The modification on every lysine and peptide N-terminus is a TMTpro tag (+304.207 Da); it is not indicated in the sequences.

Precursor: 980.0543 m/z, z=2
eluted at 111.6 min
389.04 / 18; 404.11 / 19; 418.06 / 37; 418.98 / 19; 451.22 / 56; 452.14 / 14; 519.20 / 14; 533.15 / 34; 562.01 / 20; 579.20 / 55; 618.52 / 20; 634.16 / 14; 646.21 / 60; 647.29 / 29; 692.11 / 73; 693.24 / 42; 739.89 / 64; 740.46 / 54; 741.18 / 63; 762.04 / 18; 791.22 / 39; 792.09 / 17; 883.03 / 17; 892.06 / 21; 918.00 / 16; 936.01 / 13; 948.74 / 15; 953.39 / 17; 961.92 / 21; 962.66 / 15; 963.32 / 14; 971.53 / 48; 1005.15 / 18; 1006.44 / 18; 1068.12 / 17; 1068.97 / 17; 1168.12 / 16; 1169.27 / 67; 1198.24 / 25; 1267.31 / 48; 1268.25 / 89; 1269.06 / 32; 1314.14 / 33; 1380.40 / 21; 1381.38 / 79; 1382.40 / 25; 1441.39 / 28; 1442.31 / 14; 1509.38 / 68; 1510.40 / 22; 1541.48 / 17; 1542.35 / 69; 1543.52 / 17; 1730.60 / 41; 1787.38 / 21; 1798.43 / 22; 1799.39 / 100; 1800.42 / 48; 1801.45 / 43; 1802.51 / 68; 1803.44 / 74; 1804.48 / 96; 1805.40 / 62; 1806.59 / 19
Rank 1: ITNEENYVIQK
Chance of being right: 99%
Other possibilities: none close
Modifications: only the fixed ones
Theoretical neutral mass: 1958.0970 Da
Precursor mass error: -1.5 ppm
Intensity explained: 22%
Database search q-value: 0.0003
Neutral mass: 1958.094 Da
Labelled peaks: 451.22: y1 +K | 579.20: y2 +Q | 692.11: y3 +I | 791.22: y4 +V | 1541.48: y10 | 418.06: b1 +I | 519.20: b2 +T | 762.04: b4 +NE | 1005.15: b6 +EN | 1168.12: b7 +Y | 1267.31: b8 +V | 1380.40: b9 +I | 562.01: y2-NH3 | 452.14: y1 M+1 | 693.24: y3 M+1 | 792.09: y4 M+1

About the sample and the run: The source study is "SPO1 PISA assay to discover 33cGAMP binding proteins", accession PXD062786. The origin of the sample is Bacillus phage SPO1. Sample conditions: material: phage-infected cell lysate; extract: soluble protein after heat treatment (PISA); multiplexed conditions: buffer control, 3′3′-cGAMP 200 µM, 3′3′-cGG 200 µM; heat gradient 48–58 °C. The peptides result from digestion with trypsin. Fragmentation was carried out by CID, with Orbitrap Eclipse as the instrument. Fragments were measured at unit resolution, so match them within 0.5 m/z.